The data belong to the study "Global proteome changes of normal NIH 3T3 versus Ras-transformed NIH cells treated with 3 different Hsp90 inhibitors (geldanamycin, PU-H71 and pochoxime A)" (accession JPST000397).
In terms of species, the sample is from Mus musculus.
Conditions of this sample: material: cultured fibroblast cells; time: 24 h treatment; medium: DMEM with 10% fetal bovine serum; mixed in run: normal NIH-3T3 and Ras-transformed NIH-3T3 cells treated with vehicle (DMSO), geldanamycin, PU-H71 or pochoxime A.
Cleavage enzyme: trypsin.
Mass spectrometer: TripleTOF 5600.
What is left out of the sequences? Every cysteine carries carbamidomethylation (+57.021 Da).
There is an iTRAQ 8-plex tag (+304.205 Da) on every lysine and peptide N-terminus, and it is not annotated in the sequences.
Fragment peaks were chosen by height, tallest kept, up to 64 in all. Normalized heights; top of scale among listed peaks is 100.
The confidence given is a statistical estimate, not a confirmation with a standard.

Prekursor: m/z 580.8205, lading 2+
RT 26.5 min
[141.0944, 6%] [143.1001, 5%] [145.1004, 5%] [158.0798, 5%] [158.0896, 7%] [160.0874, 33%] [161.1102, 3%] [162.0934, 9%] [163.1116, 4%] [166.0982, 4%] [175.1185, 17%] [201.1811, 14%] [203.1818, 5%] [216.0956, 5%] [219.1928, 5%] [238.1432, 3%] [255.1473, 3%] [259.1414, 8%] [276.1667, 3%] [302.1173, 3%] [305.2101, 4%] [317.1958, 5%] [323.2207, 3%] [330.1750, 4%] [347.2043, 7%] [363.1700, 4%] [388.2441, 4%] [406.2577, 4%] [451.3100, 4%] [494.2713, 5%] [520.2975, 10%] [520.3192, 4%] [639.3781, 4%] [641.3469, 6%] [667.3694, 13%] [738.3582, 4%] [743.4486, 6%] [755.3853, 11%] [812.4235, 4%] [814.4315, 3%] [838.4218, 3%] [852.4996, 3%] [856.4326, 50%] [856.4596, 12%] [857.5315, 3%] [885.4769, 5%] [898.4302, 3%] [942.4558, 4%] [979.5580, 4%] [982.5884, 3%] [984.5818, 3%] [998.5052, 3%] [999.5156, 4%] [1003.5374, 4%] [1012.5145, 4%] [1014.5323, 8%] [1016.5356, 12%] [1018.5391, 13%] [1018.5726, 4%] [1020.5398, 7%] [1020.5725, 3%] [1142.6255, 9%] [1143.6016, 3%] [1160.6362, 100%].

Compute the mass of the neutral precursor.
Computed: 1159.626 Da. Method: (m/z − 1.00728) × 2.

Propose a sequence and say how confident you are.
TNFFATR
Reliability: 99%

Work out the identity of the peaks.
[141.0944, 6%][?] [143.1001, 5%][?] [145.1004, 5%][?] [158.0798, 5%][?] [158.0896, 7%][y1-NH3] [160.0874, 33%][?] [161.1102, 3%][?] [162.0934, 9%][?] [163.1116, 4%][?] [166.0982, 4%][?] [175.1185, 17%][y1] [201.1811, 14%][?] [203.1818, 5%][?] [216.0956, 5%][?] [219.1928, 5%][?] [238.1432, 3%][?] [255.1473, 3%][?] [259.1414, 8%][y2-NH3] [276.1667, 3%][y2] [302.1173, 3%][?] [305.2101, 4%][tag ion] [317.1958, 5%][?] [323.2207, 3%][?] [330.1750, 4%][y3-NH3] [347.2043, 7%][y3] [363.1700, 4%][?] [388.2441, 4%][?] [406.2577, 4%][b1] [451.3100, 4%][?] [494.2713, 5%][y4] [520.2975, 10%][b2] [520.3192, 4%][?] [639.3781, 4%][a3] [641.3469, 6%][y5] [667.3694, 13%][b3] [738.3582, 4%][y6-NH3] [743.4486, 6%][?] [755.3853, 11%][y6] [812.4235, 4%][?] [814.4315, 3%][b4] [838.4218, 3%][?] [852.4996, 3%][?] [856.4326, 50%][?] [856.4596, 12%][?] [857.5315, 3%][?] [885.4769, 5%][b5] [898.4302, 3%][?] [942.4558, 4%][?] [979.5580, 4%][?] [982.5884, 3%][?] [984.5818, 3%][?] [998.5052, 3%][?] [999.5156, 4%][?] [1003.5374, 4%][?] [1012.5145, 4%][?] [1014.5323, 8%][?] [1016.5356, 12%][?] [1018.5391, 13%][?] [1018.5726, 4%][?] [1020.5398, 7%][?] [1020.5725, 3%][?] [1142.6255, 9%][?] [1143.6016, 3%][?] [1160.6362, 100%][parent].

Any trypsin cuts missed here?
No missed sites.

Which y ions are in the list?
y1, y2, y3, y4, y5 and y6.